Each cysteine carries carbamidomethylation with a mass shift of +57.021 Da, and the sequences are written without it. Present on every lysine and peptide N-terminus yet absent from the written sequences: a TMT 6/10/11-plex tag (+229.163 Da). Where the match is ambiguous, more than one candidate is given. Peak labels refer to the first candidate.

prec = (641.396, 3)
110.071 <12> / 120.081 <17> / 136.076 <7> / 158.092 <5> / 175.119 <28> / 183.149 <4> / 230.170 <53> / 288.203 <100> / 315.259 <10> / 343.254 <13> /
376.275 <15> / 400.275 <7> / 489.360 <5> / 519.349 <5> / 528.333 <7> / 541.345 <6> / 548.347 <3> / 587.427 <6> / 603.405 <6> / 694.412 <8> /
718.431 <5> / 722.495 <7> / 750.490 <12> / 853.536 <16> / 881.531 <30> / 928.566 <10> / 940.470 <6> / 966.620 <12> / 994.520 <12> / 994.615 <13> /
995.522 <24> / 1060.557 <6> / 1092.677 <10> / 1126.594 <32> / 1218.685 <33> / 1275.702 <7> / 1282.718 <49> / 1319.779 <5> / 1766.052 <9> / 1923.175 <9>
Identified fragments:
  376.275 y1
  489.360 y2
  603.405 y3
  718.431 y4
  928.566 y6
  587.427 b1
  750.490 b2
  881.531 b3
  994.615 b4
  1319.779 b7
  722.495 a2
  853.536 a3
  966.620 a4
  136.076 imm Y
  230.170 tag ion
ID: KYMLPLDNLK
Est. probability: 0.99
Modifications: only the fixed ones; Monoisotopic mass: 1921.1679 Da; Share of listed intensity explained: 32%; Bond coverage: 8 of 9; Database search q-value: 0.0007; Residues the ladder does not order: P5-L6

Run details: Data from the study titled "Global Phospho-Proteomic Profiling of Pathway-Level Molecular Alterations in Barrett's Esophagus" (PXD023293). Derived from Homo sapiens. Proteolysis: trypsin. These spectra were measured on Q Exactive HF-X. These are deconvoluted peaks, so an ion of higher charge, the precursor included, can appear at its 1+ m/z.